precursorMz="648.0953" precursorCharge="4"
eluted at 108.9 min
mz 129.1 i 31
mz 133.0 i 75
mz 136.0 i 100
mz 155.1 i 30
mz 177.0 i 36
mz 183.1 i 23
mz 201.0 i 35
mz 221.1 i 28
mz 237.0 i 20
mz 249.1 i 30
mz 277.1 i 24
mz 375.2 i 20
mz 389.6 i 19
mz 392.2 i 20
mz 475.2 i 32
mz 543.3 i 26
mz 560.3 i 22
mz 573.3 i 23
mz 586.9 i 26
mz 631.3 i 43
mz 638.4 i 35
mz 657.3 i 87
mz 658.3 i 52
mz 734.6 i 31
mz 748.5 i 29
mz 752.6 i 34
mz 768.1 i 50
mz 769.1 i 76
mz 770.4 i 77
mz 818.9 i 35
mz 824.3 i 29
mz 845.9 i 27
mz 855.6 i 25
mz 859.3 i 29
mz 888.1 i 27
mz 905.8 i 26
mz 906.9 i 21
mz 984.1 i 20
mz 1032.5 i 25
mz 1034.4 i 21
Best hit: LDYITYLATFDQLFDIPKERK
Estimated confidence: high, 90%
Other candidates: none
Modifications: none
Monoisotopic mass: 2588.3526 Da
Mass error: -0.2 ppm
Share of listed intensity explained: 45%
Backbone bonds with an ion: 9 of 20
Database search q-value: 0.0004
Observed mass: 2588.352 Da
Stretches of unproven order: L1-Y3, I4-Y6, L7-A8, F10-Q12, F14-D15, K18-K21
Peak labels: 136.0 imm Y; 657.3 y5; 770.4 y6; 769.1 b6; 768.1 y12 2+; 201.0 a2; 818.9 y13 2+; 129.1 y1-H2O; 845.9 y14-NH3 2+ or y14-H2O 2+; 543.3 y4-NH3; 1032.5 y8; 573.3 y9 2+; 560.3 y4; 392.2 b3

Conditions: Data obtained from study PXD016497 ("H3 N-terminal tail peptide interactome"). Species of origin: Xenopus laevis. enzyme=trypsin. Peptides were fragmented with HCD and the spectra were recorded on Orbitrap Fusion. Fragment tolerance: 0.5 m/z.